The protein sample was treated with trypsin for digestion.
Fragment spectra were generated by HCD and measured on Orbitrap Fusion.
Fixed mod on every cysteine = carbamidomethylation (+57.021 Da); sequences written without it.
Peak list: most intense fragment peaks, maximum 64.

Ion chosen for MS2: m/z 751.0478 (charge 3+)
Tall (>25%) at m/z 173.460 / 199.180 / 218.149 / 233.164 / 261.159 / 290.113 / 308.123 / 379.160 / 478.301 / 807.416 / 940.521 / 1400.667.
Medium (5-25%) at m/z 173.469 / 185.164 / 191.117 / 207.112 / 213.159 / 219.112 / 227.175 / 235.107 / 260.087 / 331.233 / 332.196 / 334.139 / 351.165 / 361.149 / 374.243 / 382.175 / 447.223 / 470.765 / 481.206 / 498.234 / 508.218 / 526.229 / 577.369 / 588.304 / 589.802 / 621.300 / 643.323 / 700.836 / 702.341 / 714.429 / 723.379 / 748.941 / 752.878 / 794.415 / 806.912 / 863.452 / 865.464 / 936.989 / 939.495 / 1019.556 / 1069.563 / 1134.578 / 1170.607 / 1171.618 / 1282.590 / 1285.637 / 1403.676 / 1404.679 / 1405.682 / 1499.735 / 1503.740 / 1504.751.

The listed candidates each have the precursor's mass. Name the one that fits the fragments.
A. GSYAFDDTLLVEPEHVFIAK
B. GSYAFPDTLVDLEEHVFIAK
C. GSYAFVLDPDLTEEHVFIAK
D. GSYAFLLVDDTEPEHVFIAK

The answer is GSYAFLLVDDTEPEHVFIAK, option D. The matched b and y ions number 13 for A, 10 for B, 10 for C and 20 for D.

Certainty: very strong
Annotated peaks:
940.521	y8
290.113	b3-H2O
379.160	b4
218.149	y2
261.159	internal FL
233.164	internal FL-CO
1400.667	y12
308.123	b3
807.416	y14^2+ isotope
478.301	y4
199.180	internal LL-CO
806.912	y14^2+
227.175	internal LL
374.243	internal FLL
332.196	internal AFL
185.164	internal LV-CO
1069.563	y9
235.107	internal YA
700.836	y12^2+
1499.735	y13
470.765	y8^2+
351.165	a4
621.300	b6-H2O
643.323	y11^2+
382.175	internal YAF
219.112	internal AF
1171.618	y10 isotope
331.233	y3
1170.607	y10
863.452	y15^2+
207.112	internal YA-CO
213.159	internal LV
1285.637	y11
508.218	b5-H2O
361.149	b4-H2O
714.429	y6
723.379	internal PEHVFI
936.989	y16^2+
191.117	internal AF-CO
498.234	a5
526.229	b5
577.369	y5